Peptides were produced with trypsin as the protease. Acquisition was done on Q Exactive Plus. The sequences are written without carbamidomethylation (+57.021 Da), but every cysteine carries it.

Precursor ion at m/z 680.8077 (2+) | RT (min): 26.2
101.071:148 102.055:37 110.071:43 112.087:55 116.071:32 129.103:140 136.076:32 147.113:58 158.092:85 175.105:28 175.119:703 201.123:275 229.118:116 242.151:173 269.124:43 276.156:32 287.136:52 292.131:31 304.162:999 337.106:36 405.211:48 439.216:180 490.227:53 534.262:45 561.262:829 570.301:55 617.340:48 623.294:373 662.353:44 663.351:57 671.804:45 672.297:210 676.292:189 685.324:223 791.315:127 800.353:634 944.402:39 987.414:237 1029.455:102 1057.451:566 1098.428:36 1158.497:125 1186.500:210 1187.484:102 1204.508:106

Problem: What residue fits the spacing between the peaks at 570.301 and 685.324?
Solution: The gap is 115.023, which matches aspartate (D), residue mass 115.027.

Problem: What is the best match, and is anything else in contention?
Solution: DLQGRDDAGEER
Match probability: 99%

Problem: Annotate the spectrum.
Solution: y1 at 175.12; y2 at 304.16; y4 at 490.23; y5 at 561.26; y6 at 676.29; y7 at 791.32; y11^2 at 623.29; b2 at 229.12; b5 at 570.30; b6 at 685.32; b7 at 800.35; b10 at 1057.45; b11 at 1186.50; y1-17 at 158.09; y2-17 at 287.14; y9-17 at 987.41; a2 at 201.12; a10 at 1029.46; a11 at 1158.50; precursor-18^2 at 671.80; precursor-17^2 at 672.30; internal LQ at 242.15; imm(Q) at 101.07; imm(E) at 102.06; imm(R-17) at 112.09